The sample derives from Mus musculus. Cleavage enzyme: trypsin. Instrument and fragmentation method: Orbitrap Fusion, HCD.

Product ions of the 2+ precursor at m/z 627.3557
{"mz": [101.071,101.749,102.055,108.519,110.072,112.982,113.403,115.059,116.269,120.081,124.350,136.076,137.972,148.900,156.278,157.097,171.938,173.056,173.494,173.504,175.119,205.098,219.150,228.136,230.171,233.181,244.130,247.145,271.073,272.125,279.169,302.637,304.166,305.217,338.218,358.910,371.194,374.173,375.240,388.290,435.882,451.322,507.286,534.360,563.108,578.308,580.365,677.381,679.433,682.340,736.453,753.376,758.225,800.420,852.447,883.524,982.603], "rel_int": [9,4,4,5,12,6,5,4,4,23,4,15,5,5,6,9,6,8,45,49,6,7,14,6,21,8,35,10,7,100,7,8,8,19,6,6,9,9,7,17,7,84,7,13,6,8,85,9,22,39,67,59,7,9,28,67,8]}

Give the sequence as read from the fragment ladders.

The precursor's neutral mass is 1252.697 Da, given m/z 627.3557 and charge 2+.

Start at 19.018 (water plus a proton) and follow the y series from the C-terminus:
y1 451.322: +432.304 = K(+304.21)
y2 580.365: +129.043 = E
y3 679.433: +99.068 = V
y4 736.453: +57.020 = G
y5 883.524: +147.071 = F
Step from the last y ion to MH+: 370.18 = an unread stretch

Here is the b series, read from the N-terminus and starting from a proton (1.007):
b2 173.056: +172.049 = a gap (could be D + G, in either order)
b3 272.125: +99.069 = V
b4 371.194: +99.069 = V

Putting the steps together: <gap 172.049>VVFGVEK(+304.21). This is not a full sequence.

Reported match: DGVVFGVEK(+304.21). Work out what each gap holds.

172.049 = DG (calculated 172.048)
The whole peptide comes to 1252.699 Da, against 1252.697 measured.

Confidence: 0.99
Fragment matches:
| m/z | ion |
|---|---|
| 272.125 | b3 |
| 580.365 | y2 |
| 451.322 | y1 |
| 736.453 | y4 |
| 883.524 | y5 |
| 244.130 | a3 |
| 120.081 | F immonium |
| 679.433 | y3 |
| 305.217 | intact tag |
| 219.150 | int. VF-CO |
| 247.145 | int. VF |
| 371.194 | b4 |
| 157.097 | int. GV |
| 304.166 | int. VFG |
| 173.056 | b2 |
| 205.098 | int. FG |
| 102.055 | E immonium |